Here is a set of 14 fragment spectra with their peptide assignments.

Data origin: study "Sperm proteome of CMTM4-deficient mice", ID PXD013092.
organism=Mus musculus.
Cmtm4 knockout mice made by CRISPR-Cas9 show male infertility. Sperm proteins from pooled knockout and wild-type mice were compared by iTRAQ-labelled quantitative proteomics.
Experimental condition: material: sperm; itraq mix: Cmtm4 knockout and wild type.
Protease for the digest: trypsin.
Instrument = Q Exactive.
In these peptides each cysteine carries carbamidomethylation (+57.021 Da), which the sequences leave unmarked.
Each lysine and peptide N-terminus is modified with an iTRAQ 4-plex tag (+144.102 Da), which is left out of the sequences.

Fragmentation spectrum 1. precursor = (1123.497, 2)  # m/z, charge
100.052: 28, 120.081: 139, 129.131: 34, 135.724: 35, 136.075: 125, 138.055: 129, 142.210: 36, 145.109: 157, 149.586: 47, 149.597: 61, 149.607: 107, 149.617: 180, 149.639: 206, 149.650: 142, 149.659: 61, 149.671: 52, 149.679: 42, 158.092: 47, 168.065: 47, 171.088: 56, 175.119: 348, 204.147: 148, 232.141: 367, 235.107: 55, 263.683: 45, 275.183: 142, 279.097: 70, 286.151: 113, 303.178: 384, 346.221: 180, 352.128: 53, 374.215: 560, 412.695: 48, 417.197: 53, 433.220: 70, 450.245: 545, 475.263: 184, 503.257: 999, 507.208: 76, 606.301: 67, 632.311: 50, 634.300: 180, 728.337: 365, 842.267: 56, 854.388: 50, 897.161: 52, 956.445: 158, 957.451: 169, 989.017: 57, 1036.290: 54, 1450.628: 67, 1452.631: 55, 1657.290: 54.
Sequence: SAAEMYGSSFDLDYDFQR
Conf.: near certain, 99%
Matched intensity: 75%
Fragment matches: 120.08: immonium F, 136.08: immonium Y, 145.11: cleaved tag, 158.09: y1-17, 175.12: y1, 204.15: a1, 232.14: b1, 235.11: internal-SF, 275.18: a2, 279.10: internal-DY, 286.15: y2-17, 303.18: b2, 346.22: a3, 374.22: b3, 433.22: y3-17, 450.25: y3, 475.26: a4, 503.26: b4, 507.21: internal-DLDY, 606.30: a5, 634.30: b5, 728.34: y5, 854.39: b7, 956.45: y7, 957.45: y7+i

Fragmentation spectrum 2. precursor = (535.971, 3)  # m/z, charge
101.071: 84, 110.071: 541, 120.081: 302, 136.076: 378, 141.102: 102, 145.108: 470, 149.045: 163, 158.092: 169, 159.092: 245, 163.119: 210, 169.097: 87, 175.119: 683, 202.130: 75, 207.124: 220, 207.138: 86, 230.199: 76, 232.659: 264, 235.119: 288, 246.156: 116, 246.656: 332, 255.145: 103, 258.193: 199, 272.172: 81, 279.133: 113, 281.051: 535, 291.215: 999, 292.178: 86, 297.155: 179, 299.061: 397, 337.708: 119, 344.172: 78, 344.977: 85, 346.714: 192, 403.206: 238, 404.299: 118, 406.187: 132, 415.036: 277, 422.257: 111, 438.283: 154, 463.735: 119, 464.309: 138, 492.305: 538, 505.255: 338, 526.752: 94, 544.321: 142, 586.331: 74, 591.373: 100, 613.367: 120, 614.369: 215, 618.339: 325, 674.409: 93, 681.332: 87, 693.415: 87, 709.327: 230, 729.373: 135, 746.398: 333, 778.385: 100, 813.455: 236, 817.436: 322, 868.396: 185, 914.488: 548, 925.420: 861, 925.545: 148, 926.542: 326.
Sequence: LPHVTPAQIVCAR
Conf.: near certain, 99%
Matched intensity: 41%
Fragment matches: 101.07: immonium Q, 110.07: immonium H, 145.11: cleaved tag, 158.09: y1-17, 175.12: y1, 230.20: a1, 246.16: y2, 246.66: b3^2, 258.19: b1, 297.16: internal-PAQ, 337.71: b5-18^2, 346.71: b5^2, 406.19: y3, 464.31: a3, 492.31: b3, 505.26: y4, 591.37: b4, 618.34: y5, 674.41: b5-18, 729.37: y6-17, 746.40: y6, 817.44: y7, 914.49: y8

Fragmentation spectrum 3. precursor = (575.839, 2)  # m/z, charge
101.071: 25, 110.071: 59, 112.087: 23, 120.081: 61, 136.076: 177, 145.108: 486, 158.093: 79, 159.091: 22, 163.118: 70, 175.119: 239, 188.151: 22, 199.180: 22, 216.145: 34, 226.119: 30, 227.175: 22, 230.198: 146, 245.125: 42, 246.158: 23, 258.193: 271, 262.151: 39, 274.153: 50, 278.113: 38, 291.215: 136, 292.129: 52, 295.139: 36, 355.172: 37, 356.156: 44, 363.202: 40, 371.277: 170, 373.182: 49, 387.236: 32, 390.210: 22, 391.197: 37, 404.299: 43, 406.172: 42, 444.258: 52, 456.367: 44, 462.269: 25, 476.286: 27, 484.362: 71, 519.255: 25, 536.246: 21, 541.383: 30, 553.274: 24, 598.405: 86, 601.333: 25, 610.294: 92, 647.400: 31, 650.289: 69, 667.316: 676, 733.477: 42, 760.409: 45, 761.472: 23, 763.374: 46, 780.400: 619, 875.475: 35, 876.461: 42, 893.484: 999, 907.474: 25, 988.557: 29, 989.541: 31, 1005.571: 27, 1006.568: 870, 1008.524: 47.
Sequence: ILLGGYQSR
Conf.: near certain, 99%
Matched intensity: 71%
Fragment matches: 101.07: immonium Q, 112.09: immonium R-17, 136.08: immonium Y, 145.11: cleaved tag, 158.09: y1-17, 175.12: y1, 199.18: internal-LL-28, 227.18: internal-LL, 230.20: a1, 245.13: y2-17, 258.19: b1, 262.15: y2, 278.11: internal-GGY, 292.13: internal-YQ, 371.28: b2, 373.18: y3-17, 390.21: y3, 391.20: internal-LGGY, 406.17: internal-GGYQ, 456.37: a3, 484.36: b3, 536.25: y4-17, 541.38: b4, 553.27: y4, 598.41: b5, 610.29: y5, 650.29: y6-17, 667.32: y6, 733.48: a6, 761.47: b6, 763.37: y7-17, 780.40: y7, 875.48: y8-18, 876.46: y8-17, 893.48: y8

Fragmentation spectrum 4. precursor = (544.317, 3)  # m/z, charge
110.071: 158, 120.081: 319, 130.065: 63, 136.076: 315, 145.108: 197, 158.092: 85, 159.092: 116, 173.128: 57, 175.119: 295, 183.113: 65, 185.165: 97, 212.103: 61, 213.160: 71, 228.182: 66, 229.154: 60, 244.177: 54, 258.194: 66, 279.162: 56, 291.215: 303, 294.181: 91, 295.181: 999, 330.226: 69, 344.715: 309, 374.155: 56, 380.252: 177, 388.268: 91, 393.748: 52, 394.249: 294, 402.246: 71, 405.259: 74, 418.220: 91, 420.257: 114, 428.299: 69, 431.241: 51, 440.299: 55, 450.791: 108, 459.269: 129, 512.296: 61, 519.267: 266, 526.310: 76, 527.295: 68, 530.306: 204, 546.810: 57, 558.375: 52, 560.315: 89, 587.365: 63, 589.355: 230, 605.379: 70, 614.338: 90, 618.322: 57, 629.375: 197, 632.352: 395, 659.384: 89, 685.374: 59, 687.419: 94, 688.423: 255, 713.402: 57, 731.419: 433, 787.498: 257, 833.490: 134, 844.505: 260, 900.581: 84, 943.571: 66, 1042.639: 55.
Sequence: VITFIDLAGHEK
Conf.: near certain, 99%
Matched intensity: 19%
Fragment matches: 110.07: immonium H, 120.08: immonium F, 145.11: cleaved tag, 244.18: b1, 279.16: y3^2, 291.22: y1, 402.25: y2-18, 420.26: y2, 440.30: b3-18, 587.37: b4-18, 605.38: b4, 614.34: y4, 685.37: y5, 833.49: b6

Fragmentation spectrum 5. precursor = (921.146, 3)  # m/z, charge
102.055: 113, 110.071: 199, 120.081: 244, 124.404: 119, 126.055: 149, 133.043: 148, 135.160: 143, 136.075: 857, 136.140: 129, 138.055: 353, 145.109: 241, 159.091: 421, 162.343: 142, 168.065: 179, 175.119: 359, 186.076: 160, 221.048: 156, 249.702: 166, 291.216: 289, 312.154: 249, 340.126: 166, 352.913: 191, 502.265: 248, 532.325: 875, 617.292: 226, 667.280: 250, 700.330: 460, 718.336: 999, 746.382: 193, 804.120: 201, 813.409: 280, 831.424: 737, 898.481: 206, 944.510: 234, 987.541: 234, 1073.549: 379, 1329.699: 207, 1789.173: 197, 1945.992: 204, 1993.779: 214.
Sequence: LEDDTILEYPVDVQNNQVPFLR
Conf.: very likely, 90%
Matched intensity: 60%
Fragment matches: 102.06: immonium E, 120.08: immonium F, 136.08: immonium Y, 145.11: cleaved tag, 175.12: y1, 312.15: internal-PVD, 502.27: b3, 532.33: y4, 617.29: b4, 700.33: b5-18, 718.34: b5, 813.41: b6-18, 831.42: b6, 944.51: b7, 987.54: y8, 1073.55: b8, 1329.70: y11

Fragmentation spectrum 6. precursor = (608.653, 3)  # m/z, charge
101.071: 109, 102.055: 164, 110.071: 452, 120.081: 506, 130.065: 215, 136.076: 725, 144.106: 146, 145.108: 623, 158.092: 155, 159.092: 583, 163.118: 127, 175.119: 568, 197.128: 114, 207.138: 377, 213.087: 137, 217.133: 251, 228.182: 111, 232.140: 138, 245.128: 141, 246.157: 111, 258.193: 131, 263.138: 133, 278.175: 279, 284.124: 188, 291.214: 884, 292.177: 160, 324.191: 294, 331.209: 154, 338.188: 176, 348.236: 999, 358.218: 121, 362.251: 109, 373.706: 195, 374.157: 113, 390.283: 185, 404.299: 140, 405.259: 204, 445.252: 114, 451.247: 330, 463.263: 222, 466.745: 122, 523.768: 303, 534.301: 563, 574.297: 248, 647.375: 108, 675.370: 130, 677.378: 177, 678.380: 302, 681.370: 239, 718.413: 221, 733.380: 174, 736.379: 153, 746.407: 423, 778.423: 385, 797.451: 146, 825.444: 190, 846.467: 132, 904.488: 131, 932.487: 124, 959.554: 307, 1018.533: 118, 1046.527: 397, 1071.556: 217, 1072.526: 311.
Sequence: RNPYAWNPFADGK
Conf.: near certain, 99%
Matched intensity: 54%
Fragment matches: 120.08: immonium F, 136.08: immonium Y, 145.11: cleaved tag, 159.09: immonium W, 217.13: internal-PF-28, 245.13: internal-PF, 291.21: y1, 331.21: y2-17, 338.19: b4^2, 348.24: y2, 373.71: b5^2, 445.25: y3-18, 463.26: y3, 466.75: b6^2, 523.77: b7^2, 534.30: y4, 647.38: a4, 675.37: b4, 681.37: y5, 718.41: a5, 746.41: b5, 778.42: y6, 904.49: a6, 932.49: b6, 1018.53: a7, 1046.53: b7

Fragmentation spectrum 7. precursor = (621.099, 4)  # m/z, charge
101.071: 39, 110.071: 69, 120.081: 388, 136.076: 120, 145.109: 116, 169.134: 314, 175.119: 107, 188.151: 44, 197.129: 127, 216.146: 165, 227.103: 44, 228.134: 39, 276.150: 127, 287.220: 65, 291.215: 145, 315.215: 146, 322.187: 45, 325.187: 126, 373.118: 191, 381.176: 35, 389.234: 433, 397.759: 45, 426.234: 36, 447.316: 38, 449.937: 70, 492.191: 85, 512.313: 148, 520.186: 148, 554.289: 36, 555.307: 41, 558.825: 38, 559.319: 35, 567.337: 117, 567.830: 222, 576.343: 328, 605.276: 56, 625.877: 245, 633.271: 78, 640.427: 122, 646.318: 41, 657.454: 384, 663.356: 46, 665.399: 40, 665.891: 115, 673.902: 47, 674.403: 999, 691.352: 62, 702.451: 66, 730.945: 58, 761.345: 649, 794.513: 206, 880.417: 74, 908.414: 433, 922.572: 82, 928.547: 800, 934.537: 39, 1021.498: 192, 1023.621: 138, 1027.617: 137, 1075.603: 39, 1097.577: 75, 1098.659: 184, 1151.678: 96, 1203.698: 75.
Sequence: MIPCDFLIPVQTQHPIRK
Conf.: near certain, 99%
Matched intensity: 74%
Fragment matches: 101.07: immonium Q, 110.07: immonium H, 120.08: immonium F, 145.11: cleaved tag, 169.13: internal-PV-28, 197.13: internal-PV, 228.13: internal-VQ, 276.15: b1, 291.22: y1, 325.19: internal-PVQ, 373.12: internal-PCD, 389.23: b2, 397.76: y5^2, 426.23: internal-PVQT, 447.32: y2, 449.94: y10^3, 512.31: y7^2, 520.19: internal-PCDF, 567.34: y8-18^2, 567.83: y8-17^2, 576.34: y8^2, 625.88: y9^2, 633.27: internal-PCDFL, 640.43: y4-17, 646.32: b4, 657.45: y4, 665.40: y10-18^2, 665.89: y10-17^2, 674.40: y10^2, 691.35: internal-PVQTQH, 730.95: y11^2, 761.35: b5, 794.51: y5, 880.42: a6, 908.41: b6, 922.57: y6, 1021.50: b7, 1023.62: y7, 1151.68: y8

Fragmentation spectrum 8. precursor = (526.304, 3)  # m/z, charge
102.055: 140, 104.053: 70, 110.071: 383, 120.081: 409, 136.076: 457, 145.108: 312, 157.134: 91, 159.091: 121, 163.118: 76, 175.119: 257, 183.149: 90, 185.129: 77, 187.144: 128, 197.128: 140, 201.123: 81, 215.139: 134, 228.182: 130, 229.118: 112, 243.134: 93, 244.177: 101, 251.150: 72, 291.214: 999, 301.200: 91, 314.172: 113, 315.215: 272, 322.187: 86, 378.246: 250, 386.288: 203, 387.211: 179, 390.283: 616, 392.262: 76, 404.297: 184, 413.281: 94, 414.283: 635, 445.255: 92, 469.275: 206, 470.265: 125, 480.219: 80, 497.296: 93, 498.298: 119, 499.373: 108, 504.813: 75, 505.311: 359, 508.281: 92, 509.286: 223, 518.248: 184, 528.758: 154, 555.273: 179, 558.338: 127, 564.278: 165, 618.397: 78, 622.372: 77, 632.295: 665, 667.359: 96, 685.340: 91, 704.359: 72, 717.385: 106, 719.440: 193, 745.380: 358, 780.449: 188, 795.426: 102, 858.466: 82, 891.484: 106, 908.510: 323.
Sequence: NQMNLLTLDVK
Conf.: near certain, 99%
Matched intensity: 34%
Fragment matches: 104.05: immonium M, 145.11: cleaved tag, 291.21: y1, 387.21: b2, 390.28: y2, 505.31: y3, 518.25: b3, 618.40: y4, 632.30: b4, 717.39: a5, 719.44: y5, 745.38: b5, 858.47: b6

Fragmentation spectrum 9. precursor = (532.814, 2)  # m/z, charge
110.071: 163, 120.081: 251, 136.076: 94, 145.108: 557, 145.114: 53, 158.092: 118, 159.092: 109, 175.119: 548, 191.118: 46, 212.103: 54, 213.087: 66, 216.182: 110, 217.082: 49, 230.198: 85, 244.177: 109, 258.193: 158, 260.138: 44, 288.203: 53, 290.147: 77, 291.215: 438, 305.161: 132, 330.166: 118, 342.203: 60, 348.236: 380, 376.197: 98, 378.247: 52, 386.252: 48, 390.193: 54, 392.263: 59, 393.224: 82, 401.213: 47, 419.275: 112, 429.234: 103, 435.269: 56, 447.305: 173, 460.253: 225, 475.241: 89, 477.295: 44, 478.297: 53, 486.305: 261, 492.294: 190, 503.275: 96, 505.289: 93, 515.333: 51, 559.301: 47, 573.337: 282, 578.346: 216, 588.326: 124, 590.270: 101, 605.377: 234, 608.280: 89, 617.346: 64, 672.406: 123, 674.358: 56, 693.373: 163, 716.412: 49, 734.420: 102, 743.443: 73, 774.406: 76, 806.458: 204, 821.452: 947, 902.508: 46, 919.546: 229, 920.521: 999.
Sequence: VSELVAFR
Conf.: near certain, 99%
Matched intensity: 45%
Fragment matches: 120.08: immonium F, 145.11: cleaved tag, 158.09: y1-17, 175.12: y1, 216.18: a1, 244.18: b1, 305.16: y2-17, 330.17: internal-SEL, 342.20: internal-ELV, 376.20: y3-17, 393.22: y3, 429.23: internal-SELV, 460.25: b3, 492.29: y4, 573.34: b4, 605.38: y5, 672.41: b5, 716.41: y6-18, 734.42: y6, 743.44: b6, 821.45: y7

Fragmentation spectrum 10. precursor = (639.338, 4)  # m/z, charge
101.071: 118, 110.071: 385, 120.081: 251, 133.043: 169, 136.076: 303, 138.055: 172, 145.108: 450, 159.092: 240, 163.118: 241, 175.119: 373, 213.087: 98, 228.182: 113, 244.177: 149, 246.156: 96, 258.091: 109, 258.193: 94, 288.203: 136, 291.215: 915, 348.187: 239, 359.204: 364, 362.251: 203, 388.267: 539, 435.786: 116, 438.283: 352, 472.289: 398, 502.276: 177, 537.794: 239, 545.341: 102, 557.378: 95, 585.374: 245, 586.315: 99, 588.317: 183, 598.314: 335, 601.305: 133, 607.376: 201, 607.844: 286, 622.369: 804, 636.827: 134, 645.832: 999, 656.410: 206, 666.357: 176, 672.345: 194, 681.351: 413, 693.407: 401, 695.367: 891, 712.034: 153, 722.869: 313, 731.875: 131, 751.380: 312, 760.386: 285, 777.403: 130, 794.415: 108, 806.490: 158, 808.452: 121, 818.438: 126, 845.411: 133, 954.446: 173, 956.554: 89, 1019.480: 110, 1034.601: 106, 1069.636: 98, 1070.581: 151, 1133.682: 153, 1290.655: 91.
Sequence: GGIRPSYQATDATGVQLPCFK
Conf.: near certain, 99%
Matched intensity: 50%
Fragment matches: 101.07: immonium Q, 120.08: immonium F, 133.04: immonium C(cam), 136.08: immonium Y, 145.11: cleaved tag, 258.09: internal-PC, 291.22: y1, 348.19: y4^2, 438.28: y2, 502.28: b8^2, 537.79: b9^2, 588.32: b10^2, 598.31: y3, 607.38: b5-18, 636.83: b11-18^2, 645.83: b11^2, 672.35: b12-18^2, 681.35: b12^2, 695.37: y4, 722.87: b13-18^2, 731.88: b13^2, 751.38: b14-18^2, 760.39: b14^2, 808.45: y5, 1290.66: b11

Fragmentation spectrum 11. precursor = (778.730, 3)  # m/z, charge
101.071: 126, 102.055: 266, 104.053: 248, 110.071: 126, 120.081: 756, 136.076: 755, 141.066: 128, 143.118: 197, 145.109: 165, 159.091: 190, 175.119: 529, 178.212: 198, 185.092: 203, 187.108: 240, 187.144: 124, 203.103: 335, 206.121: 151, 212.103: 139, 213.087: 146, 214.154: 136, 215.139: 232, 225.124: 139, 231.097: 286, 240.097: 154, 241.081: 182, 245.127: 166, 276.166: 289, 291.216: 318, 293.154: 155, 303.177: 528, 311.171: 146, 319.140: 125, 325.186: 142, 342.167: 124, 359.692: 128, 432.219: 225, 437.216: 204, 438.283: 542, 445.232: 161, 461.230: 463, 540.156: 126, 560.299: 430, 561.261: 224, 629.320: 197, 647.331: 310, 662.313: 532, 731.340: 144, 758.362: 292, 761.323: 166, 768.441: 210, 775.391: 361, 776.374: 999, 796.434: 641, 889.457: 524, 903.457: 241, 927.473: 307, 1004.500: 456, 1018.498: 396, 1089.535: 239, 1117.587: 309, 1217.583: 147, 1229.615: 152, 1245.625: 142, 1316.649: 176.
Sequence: MGQVSELEAQLTQLTEEQR
Conf.: near certain, 99%
Matched intensity: 54%
Fragment matches: 101.07: immonium Q, 102.06: immonium E, 104.05: immonium M, 145.11: cleaved tag, 175.12: y1, 187.11: internal-VS, 187.14: internal-LT-28, 203.10: internal-TE-28, 213.09: internal-TE-18, 215.14: internal-LT, 231.10: internal-TE, 303.18: y2, 432.22: y3, 461.23: b3, 560.30: b4, 561.26: y4, 629.32: b5-18, 647.33: b5, 662.31: y5, 758.36: b6-18, 775.39: y6, 776.37: b6, 889.46: b7, 903.46: y7, 1004.50: y8, 1018.50: b8, 1089.54: b9, 1117.59: y9, 1217.58: b10

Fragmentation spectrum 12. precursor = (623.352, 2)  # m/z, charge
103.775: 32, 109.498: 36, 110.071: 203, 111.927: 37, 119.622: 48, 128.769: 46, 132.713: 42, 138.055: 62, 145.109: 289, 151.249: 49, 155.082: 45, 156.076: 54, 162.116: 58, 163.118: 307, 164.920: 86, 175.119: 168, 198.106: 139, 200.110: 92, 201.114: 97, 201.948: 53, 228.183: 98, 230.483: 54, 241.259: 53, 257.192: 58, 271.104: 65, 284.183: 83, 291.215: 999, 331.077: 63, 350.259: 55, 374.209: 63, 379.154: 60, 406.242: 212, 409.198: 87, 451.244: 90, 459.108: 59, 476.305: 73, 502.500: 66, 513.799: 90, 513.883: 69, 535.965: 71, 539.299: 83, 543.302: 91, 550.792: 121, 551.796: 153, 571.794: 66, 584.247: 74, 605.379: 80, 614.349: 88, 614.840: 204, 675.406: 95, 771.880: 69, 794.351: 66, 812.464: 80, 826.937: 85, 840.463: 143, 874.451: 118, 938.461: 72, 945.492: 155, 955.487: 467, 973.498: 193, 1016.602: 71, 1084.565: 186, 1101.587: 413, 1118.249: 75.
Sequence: RAPSFHDK
Conf.: near certain, 98%
Matched intensity: 42%
Fragment matches: 110.07: immonium H, 145.11: cleaved tag, 291.22: y1, 406.24: y2, 543.30: y3, 584.25: internal-PSFHD, 614.35: prec-18^2, 614.84: prec-17^2, 812.46: a6, 840.46: b6, 874.45: y6, 938.46: b7-17, 945.49: y7, 955.49: b7

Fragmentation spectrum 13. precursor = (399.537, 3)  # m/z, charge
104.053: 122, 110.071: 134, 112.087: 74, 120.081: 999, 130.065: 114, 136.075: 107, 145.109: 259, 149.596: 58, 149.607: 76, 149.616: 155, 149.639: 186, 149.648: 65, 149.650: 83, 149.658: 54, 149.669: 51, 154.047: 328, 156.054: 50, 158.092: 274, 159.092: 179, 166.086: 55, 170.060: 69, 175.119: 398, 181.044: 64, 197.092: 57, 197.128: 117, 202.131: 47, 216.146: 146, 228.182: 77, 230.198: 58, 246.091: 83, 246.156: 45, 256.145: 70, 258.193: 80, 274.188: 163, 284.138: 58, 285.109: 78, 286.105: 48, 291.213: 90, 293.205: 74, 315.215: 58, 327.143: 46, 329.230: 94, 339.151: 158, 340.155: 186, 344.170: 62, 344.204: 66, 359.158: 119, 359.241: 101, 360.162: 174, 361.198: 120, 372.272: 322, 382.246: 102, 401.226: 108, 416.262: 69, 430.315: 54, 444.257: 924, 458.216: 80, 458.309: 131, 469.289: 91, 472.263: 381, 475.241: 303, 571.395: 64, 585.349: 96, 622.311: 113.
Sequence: ALDMFNWR
Conf.: near certain, 99%
Matched intensity: 45%
Fragment matches: 104.05: immonium M, 112.09: immonium R-17, 120.08: immonium F, 145.11: cleaved tag, 158.09: y1-17, 159.09: immonium W, 175.12: y1, 216.15: b1, 329.23: b2, 344.17: y2-17, 361.20: y2, 416.26: a3, 444.26: b3, 458.22: y3-17, 475.24: y3, 622.31: y4

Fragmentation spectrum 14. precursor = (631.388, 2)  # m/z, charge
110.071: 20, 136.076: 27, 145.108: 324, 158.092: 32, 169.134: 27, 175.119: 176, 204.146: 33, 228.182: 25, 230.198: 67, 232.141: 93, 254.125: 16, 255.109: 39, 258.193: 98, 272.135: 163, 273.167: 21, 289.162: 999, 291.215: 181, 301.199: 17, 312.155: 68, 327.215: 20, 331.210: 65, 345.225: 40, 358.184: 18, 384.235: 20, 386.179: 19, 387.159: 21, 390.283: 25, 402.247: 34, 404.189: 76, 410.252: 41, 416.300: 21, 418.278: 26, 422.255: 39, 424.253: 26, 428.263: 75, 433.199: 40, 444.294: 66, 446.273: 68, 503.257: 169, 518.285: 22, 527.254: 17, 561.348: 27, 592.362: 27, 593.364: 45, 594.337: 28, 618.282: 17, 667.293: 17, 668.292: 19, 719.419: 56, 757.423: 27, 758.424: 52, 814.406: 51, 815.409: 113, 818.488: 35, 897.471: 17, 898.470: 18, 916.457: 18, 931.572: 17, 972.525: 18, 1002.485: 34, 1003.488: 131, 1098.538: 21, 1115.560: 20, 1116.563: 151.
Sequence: SVLVSAGNVK
Conf.: very likely, 90%
Matched intensity: 22%
Fragment matches: 145.11: cleaved tag, 204.15: a1, 232.14: b1, 291.22: y1, 331.21: b2, 390.28: y2, 416.30: a3, 444.29: b3, 561.35: y4, 719.42: y6, 818.49: y7, 931.57: y8